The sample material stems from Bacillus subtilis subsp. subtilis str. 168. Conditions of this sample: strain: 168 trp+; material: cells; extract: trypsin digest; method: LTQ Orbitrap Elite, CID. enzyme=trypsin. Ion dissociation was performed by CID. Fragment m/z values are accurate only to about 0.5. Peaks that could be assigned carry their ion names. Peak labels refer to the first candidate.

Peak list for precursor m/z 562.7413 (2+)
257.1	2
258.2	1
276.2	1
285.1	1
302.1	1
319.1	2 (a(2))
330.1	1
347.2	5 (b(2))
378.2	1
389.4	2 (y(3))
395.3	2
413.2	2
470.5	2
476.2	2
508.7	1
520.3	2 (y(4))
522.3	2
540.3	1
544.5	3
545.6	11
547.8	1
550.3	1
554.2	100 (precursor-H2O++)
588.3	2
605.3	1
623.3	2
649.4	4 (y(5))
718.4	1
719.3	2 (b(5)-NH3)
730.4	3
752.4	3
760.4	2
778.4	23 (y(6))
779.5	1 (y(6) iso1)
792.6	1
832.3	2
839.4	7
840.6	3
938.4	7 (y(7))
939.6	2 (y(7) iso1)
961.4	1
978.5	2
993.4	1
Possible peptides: {"WC[+57.0215]EEMLEK": "99%"}
Modified residues: carbamidomethylation on C2
Chemical formula: C48H73N11O16S2
Error: +0.2 ppm
Cleavages seen: 5 of 7
Source protein: 1,4-dihydroxy-2-naphthoyl-CoA synthase (menB, P23966)
Protein's organism: Bacillus subtilis
Neutral mass: 1123.468 Da
Residues whose order the peaks leave open: L6-K8